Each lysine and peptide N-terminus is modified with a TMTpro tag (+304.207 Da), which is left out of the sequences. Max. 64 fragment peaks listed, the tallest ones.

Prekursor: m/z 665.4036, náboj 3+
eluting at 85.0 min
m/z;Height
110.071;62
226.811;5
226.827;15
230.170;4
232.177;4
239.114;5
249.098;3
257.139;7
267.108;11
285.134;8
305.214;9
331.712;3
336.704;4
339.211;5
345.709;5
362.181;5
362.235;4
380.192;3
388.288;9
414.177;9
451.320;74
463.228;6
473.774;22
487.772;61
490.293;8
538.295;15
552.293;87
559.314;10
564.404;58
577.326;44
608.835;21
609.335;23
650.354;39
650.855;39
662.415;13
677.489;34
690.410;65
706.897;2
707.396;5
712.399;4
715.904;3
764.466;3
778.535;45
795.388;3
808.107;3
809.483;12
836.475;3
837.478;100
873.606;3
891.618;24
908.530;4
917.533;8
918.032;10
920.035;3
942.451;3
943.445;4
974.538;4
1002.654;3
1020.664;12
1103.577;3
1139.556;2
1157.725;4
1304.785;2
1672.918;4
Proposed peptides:
- GQSIFHELTLLK (confidence 99%)
PTMs: only the fixed ones; Elemental formula: C80[13C]14H154N18[15N]4O24; Monoisotopic mass: 1993.1857 Da; Cleavages seen: 11 of 11; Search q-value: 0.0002
Peak assignments: 837.48 b5, 552.29 b7^2, 451.32 y1, 690.41 b4, 110.07 H immonium, 487.77 b6^2, 564.40 y2, 778.54 y4, 577.33 b3, 650.86 b9-18^2 13C, 650.35 b9-18^2, 677.49 y3, 891.62 y5, 609.34 b8^2 13C, 608.84 b8^2, 662.42 a4, 809.48 a5, 1020.66 y6, 267.11 int(HE), 559.31 b3-18, 305.21 whole tag, 414.18 int(FHE), 490.29 b2, 285.13 int(FH), 257.14 int(FH-28), 362.18 int(HEL-18), 239.11 int(HE-28), 974.54 b6, 1157.73 y7, 362.24 b1, 249.10 int(HE-18), 380.19 int(HEL), 1002.65 y6-18, 1103.58 b7, 873.61 y5-18, 715.90 b10^2, 706.90 b10-18^2, 1304.79 y8

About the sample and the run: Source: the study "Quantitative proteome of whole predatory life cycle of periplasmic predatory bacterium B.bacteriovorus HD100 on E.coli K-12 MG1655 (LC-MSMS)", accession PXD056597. Sample species: Bdellovibrio bacteriovorus HD100. Sample details: strain: HD100 and K-12 MG1655; material: cell pellet; genotype: wild type; medium: Ca/HEPES buffer. Protein cleavage by trypsin. Recorded on Orbitrap Fusion Lumos.